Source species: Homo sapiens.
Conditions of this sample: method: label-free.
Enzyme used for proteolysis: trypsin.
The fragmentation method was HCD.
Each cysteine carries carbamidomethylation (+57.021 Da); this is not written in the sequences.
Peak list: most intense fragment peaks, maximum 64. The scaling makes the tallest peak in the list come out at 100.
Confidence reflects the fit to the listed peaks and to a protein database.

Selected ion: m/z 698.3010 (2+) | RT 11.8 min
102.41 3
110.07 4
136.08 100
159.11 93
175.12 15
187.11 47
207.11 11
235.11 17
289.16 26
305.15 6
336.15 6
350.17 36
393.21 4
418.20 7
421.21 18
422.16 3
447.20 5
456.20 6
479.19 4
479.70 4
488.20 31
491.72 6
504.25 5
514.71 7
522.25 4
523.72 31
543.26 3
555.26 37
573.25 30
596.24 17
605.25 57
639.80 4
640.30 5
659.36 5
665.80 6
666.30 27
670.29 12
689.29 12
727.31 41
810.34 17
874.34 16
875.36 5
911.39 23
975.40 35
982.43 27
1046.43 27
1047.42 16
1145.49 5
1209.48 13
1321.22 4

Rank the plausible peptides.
{"SVYATM(ox)GDHENR": 0.99}

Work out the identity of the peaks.
imm. H at 110.07; imm. Y at 136.08; a2 at 159.11; y1 at 175.12; b2 at 187.11; internal-YA-CO at 207.11; internal-YA at 235.11; y2 at 289.16; internal-YAT at 336.15; b3 at 350.17; a4 at 393.21; y3 at 418.20; b4 at 421.21; y8-CH4SO^2 at 456.20; y8-H2O^2 at 479.19; y8-H2O^2+i at 479.70; y8^2 at 488.20; y9-CH4SO^2 at 491.72; b5-H2O at 504.25; y9-H2O^2 at 514.71; b5 at 522.25; y9^2 at 523.72; y4 at 555.26; y10-CH4SO^2 at 573.25; y10-H2O^2 at 596.24; y10^2 at 605.25; parent-CH4SO^2 at 666.30; y5 at 670.29; parent-H2O^2 at 689.29; y6 at 727.31; y7-CH4SO at 810.34; y7 at 874.34; y8-CH4SO at 911.39; y8 at 975.40; y9-CH4SO at 982.43; y9 at 1046.43; y10-CH4SO at 1145.49; y10 at 1209.48

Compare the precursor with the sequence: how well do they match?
-0.7 ppm, based on a calculated m/z of 698.3015.